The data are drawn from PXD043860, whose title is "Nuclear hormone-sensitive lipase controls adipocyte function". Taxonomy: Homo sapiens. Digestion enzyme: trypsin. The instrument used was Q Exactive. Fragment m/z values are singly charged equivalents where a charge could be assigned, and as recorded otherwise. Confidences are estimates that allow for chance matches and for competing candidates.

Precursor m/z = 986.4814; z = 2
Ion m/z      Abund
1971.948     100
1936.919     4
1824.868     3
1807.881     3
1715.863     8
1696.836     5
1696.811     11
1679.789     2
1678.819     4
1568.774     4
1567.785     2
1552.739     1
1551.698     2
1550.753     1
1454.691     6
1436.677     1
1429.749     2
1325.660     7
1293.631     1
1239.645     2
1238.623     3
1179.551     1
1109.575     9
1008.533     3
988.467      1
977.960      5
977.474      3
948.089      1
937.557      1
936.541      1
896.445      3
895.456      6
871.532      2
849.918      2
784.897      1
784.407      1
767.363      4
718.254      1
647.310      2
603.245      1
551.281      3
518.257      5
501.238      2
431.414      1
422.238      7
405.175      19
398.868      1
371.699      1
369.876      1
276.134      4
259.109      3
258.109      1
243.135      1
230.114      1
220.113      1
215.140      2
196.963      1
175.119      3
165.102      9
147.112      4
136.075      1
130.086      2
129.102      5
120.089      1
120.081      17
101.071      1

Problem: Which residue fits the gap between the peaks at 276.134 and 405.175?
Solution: A difference of 129.041 is observed; it matches glutamate (E), residue mass 129.043.

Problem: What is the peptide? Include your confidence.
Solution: FQELESETLKSEEFQK
Conf.: firm, 99%

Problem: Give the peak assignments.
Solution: immonium Q 101.07 | immonium F 120.08 | y1-H2O 129.10 | y1-NH3 130.09 | y1 147.11 | int TL 215.14 | int QE-CO 230.11 | int EL 243.14 | int QE 258.11 | b2-NH3 259.11 | b2 276.13 | b3 405.18 | y3 422.24 | b4-NH3 501.24 | b4 518.26 | y4 551.28 | b5 647.31 | y6 767.36 | y13^2+ 784.41 | y7 895.46 | parent-H2O^2+ 977.47 | parent-NH3^2+ 977.96 | y8 1008.53 | y9 1109.58 | y10 1238.62 | y11 1325.66 | y12-H2O 1436.68 | y12 1454.69 | b13 1550.75 | y13 1567.79 | y14-H2O 1678.82 | b14-H2O 1679.79 | y14 1696.84 | y15-NH3 1807.88 | y15 1824.87 | parent 1971.95

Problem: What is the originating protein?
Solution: Prostatic acid phosphatase (ACP3, P15309), residues 164 to 179.

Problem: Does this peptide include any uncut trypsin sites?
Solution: The sequence shows 1: after K10.

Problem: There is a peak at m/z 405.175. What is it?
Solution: m/z 405.175 is b3: the first 3 residues (FQE), charge 1+.